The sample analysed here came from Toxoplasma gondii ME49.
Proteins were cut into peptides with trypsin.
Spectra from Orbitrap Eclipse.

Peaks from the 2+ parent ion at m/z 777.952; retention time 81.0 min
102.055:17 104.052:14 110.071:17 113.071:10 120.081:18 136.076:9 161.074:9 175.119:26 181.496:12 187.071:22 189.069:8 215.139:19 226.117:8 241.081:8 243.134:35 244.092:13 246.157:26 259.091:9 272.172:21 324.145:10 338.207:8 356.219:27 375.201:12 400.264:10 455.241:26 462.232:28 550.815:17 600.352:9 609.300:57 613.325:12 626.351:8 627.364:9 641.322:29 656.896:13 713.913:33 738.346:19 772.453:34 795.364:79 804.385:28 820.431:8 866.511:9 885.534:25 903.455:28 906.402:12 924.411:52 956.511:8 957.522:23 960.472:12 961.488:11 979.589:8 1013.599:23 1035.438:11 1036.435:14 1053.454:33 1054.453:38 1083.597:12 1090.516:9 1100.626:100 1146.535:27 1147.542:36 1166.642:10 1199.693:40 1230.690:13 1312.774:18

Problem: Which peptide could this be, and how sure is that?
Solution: ELLVSQIMQIKPR, 99%

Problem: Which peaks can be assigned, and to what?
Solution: a1 102.055, M immonium 104.052, y1 175.119, a2 215.139, b2 243.134, y2 272.172, b3-H2O 338.207, b3 356.219, y3 400.264, y9++ 550.815, y10++ 600.352, y11++ 656.896, y6 772.453, y7 885.534, y8 1013.599, y9-NH3 1083.597, y9 1100.626, y10 1199.693, y11 1312.774
Looks chimeric with: AFVHWYVGEGMEEGEFSEAR [z=3] - y2 246.157, y3 375.201, b4 455.241, y4 462.232, y5 609.300, b5 641.322, y6 738.346, y7 795.364, b6 804.385, b7 903.455, y8 924.411, b8 960.472, y9 1053.454, b10 1146.535